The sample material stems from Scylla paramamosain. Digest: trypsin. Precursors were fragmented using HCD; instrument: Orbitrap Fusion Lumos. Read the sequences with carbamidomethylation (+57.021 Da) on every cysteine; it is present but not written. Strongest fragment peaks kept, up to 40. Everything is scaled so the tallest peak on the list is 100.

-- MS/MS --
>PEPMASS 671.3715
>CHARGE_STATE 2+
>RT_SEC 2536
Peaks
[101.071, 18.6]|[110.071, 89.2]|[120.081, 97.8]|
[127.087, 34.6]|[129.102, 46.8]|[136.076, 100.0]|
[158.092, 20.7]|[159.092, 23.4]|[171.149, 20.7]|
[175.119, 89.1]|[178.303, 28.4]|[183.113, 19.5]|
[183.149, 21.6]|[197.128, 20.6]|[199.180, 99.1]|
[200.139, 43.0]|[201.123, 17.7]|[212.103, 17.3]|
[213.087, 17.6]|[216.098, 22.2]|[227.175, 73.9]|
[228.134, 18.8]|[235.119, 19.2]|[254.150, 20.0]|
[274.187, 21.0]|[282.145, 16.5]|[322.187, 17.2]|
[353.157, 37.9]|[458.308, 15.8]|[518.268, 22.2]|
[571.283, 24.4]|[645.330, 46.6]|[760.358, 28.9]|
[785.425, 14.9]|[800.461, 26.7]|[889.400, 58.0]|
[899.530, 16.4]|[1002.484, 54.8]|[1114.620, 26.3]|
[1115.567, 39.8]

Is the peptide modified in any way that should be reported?
Modifications to report: none.

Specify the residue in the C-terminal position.
R (arginine).

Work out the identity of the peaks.
199.180: a(2), 175.119: y(1), 227.175: b(2), 889.400: y(7), 1002.484: y(8), 645.330: y(5), 1115.567: y(9), 760.358: y(6), 274.187: y(2), 158.092: y(1)-NH3, 101.071: immonium Q

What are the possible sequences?
LLLLEDNQEVR
Probability: 0.99

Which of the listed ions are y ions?
y1, y2, y5, y6, y7, y8 and y9.

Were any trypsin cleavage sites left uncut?
No, none.

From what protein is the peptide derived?
Venom dipeptidyl peptidase 4 (O3P69_001205, A0AAW0UPG6), residues 565 to 575.

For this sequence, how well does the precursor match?
Calculated m/z: 671.3723; error: -1.1 ppm.